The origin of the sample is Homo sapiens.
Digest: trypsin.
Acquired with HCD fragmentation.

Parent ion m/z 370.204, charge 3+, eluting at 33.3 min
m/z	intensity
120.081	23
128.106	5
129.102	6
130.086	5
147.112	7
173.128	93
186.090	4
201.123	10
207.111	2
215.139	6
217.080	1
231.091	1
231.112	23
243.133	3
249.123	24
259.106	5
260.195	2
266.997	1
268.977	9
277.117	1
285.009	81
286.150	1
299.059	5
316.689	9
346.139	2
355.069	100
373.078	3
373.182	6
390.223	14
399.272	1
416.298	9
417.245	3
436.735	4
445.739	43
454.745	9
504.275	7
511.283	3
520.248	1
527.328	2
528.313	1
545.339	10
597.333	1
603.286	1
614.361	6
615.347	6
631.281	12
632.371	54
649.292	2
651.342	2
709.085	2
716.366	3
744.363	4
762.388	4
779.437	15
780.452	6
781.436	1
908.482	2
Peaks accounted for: 147.112 y1 | 260.195 y2 | 416.298 y3 | 545.339 y4 | 632.371 y5 | 316.689 y5(2+) | 779.437 y6 | 390.223 y6(2+) | 908.482 y7 | 454.745 y7(2+) | 511.283 y8(2+) | 201.123 b2 | 129.102 y1-18 | 130.086 y1-17 | 399.272 y3-17 | 527.328 y4-18 | 528.313 y4-17 | 614.361 y5-18 | 615.347 y5-17 | 445.739 y7-18(2+) | 173.128 a2 | 215.139 internal LE-28 | 217.080 internal SE | 243.133 internal LE | 249.123 internal EF-28 | 259.106 internal EF-18 | 277.117 internal EF | 286.150 internal ER | 373.182 internal SER | 520.248 internal FSER | 120.081 immonium F
Peptide matches:
1. SLEFSERLK | 0.99
Modified residues: none
Chemical formula: C49H81N13O16
Explained intensity: 57%
Bonds covered: 8 of 8
Source protein: cAMP-dependent protein kinase type II-beta regulatory subunit (PRKAR2B, P31323)
Protein positions: 279-287
Species: Homo sapiens
Measured neutral mass: 1107.590 Da
Order not fixed by the main ion series: none